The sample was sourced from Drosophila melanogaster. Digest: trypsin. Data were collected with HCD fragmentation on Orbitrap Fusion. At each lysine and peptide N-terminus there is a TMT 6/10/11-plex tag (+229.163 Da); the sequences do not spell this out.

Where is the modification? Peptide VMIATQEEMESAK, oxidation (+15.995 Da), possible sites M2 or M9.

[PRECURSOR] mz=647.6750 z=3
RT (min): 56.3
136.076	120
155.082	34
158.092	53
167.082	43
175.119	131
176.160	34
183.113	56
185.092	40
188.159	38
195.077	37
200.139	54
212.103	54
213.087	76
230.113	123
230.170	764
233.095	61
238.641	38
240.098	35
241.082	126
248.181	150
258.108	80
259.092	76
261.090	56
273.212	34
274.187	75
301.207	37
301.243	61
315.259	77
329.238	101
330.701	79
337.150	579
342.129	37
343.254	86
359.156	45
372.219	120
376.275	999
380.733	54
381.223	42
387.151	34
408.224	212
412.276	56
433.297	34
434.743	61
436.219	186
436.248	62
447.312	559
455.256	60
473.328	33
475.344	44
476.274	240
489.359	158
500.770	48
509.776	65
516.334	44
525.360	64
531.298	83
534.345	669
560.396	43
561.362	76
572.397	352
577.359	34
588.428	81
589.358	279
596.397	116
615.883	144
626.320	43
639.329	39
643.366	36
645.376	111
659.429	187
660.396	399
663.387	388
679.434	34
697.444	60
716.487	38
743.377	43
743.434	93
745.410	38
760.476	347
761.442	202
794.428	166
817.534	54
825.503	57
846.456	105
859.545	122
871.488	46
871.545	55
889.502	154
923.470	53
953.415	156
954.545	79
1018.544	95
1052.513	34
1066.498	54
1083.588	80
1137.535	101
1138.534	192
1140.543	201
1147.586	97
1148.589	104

Modified at M2: VM(+15.99)IATQEEMESAK. M2, not M9, is consistent with b2 at 476.274, b3 at 589.358 and b4 at 660.396.

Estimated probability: 0.99
Peaks accounted for: y1 (376.275) | whole tag (230.170) | y3 (534.345) | y2 (447.312) | b4 (660.396) | y4 (663.387) | b3 (589.358) | b2 (476.274) | b5 (761.442) | y5 (794.428) | b6 (889.502) | b4-CH4SO (596.397) | y4-H2O (645.376) | b8 isotope (1148.589) | b1 (329.238) | b8 (1147.586) | b7 (1018.544) | b5-H2O (743.434) | b8-CH4SO (1083.588) | b7-CH4SO (954.545) | a3 (561.362) | b3-CH4SO (525.360) | a1 (301.243) | b5-CH4SO (697.444) | b6-CH4SO (825.503) | b2-CH4SO (412.276) | y6 (923.470) | b6-H2O (871.488) | TQE internal (359.156) | y3-H2O (516.334) | QEE internal (387.151) | y7 (1052.513)